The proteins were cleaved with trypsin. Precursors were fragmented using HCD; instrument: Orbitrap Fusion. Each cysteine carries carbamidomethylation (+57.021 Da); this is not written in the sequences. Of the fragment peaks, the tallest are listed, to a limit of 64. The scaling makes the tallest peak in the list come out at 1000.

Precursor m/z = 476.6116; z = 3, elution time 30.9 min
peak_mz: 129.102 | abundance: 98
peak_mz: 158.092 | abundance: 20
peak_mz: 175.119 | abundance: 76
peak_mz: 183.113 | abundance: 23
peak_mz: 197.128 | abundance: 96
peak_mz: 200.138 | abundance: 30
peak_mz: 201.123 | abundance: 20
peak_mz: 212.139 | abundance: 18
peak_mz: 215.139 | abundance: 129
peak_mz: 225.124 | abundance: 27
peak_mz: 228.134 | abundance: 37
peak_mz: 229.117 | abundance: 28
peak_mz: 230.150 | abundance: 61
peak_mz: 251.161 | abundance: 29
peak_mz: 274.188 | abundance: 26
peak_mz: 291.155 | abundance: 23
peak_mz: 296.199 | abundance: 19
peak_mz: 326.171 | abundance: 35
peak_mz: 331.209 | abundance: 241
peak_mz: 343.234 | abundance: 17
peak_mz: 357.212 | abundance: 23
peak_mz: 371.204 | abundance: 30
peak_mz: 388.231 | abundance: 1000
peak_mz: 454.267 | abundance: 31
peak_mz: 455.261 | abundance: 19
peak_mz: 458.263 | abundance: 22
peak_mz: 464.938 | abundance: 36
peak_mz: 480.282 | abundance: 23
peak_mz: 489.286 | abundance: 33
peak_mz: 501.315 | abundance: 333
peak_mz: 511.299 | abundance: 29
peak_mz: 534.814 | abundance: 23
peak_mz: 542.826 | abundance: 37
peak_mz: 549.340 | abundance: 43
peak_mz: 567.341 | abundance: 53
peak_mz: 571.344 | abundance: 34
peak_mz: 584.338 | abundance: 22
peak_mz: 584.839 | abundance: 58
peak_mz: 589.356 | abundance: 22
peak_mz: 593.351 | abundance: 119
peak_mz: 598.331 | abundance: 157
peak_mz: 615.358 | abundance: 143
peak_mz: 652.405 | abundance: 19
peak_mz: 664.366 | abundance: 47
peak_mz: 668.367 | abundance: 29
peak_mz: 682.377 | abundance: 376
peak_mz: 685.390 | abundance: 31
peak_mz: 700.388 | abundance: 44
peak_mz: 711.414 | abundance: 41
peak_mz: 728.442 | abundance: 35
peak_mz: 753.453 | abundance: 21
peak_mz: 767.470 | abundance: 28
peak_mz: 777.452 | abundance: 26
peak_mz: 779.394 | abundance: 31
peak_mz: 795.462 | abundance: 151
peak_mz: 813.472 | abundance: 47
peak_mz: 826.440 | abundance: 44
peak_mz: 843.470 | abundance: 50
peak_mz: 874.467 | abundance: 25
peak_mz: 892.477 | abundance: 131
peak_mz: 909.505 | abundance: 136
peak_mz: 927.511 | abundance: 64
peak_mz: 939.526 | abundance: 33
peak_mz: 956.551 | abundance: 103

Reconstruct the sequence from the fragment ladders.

Precursor: m/z 476.6116; charge: 3+; neutral mass: 1426.813 Da.

Here is the y series, read from the C-terminus and starting from water plus a proton (19.018):
y1 175.119: +156.101 = R
y2 274.188: +99.069 = V
y3 331.209: +57.021 = G
y4 388.231: +57.022 = G
y5 501.315: +113.084 = L/I
y6 615.358: +114.043 = N
y7 728.442: +113.084 = L/I
y8 843.470: +115.028 = D
y9 956.551: +113.081 = L/I
Subtracting the last y ion from MH+: 471.27 = an open gap

From a start of one proton (1.007), the b ions read from the N-terminal end:
b? 700.388: +699.381 = an open gap
b? 813.472: +113.084 = L/I
b? 927.511: +114.039 = N

That gives [471.27]LDLNLGGVR; these steps do not settle the rest. L is written for L/I.

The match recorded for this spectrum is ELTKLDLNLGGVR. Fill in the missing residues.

The gap of 471.27 is ELTK, calculated 471.269.
Its calculated mass is 1426.814 Da, and the precursor gives 1426.813.

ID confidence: 0.99
Peak identities: 388.23 y4+, 682.38 b6-H2O+, 501.32 y5+, 331.21 y3+, 598.33 y6-NH3+, 795.46 b7-H2O+, 615.36 y6+, 909.51 b8-H2O+, 215.14 a2+, 593.35 y11++, 956.55 y9+, 175.12 y1+, 927.51 b8+, 230.15 int(TK), 584.84 y11-NH3++, 843.47 y8+, 813.47 b7+, 700.39 b6+, 826.44 y8-NH3+, 711.41 y7-NH3+, 228.13 int(LN), 542.83 y10++, 326.17 b3-H2O+, 728.44 y7+, 939.53 y9-NH3+, 454.27 b4-H2O+, 371.20 y4-NH3+, 200.14 int(LN-CO), 251.16 y5++, 229.12 int(LD), 225.12 b2-H2O+, 274.19 y2+, 357.21 int(KLD), 458.26 int(TKLD), 201.12 int(LD-CO), 158.09 y1-NH3+, 455.26 b8-H2O++, 212.14 int(TK-H2O), 343.23 int(LTK)